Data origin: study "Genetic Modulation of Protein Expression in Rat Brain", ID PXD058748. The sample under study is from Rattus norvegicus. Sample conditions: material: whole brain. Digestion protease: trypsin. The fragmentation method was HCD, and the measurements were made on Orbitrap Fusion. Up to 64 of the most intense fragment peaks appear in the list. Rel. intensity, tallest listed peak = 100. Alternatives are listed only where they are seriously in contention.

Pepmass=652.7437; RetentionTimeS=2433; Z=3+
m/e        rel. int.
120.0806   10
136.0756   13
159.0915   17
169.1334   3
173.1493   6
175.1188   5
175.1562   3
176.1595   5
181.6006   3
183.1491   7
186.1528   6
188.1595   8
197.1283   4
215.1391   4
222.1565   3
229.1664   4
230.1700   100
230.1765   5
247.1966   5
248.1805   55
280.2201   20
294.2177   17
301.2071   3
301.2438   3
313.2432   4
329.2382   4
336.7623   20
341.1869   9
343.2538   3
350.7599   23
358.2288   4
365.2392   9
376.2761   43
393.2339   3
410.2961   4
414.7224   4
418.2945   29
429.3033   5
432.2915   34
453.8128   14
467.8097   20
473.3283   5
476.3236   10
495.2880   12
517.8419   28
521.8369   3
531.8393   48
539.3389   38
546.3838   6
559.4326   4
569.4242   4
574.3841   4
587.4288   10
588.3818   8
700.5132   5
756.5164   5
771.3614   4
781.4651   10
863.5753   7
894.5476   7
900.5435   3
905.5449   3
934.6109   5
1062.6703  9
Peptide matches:
1) (tmt)-K(tmt)LYAQLEIYK(tmt) 99%
Chemical formula: C85[13C]12H157N16[15N]3O22
Calculated monoisotopic mass: 1955.2064 Da
Precursor error: +1.5 ppm
Intensity explained: 51%
Observed mass: 1955.209 Da
Assigned peaks:
136.0756: Y immonium
230.1700: intact tag
294.2177: b1(2+)
350.7599: b2(2+)
376.2761: y1
432.2915: b3(2+)
467.8097: b4(2+)
531.8393: b5(2+)
539.3389: y2
559.4326: a1
587.4288: b1
588.3818: b6(2+)
700.5132: b2
781.4651: y4
863.5753: b3
894.5476: y5
934.6109: b4
1062.6703: b5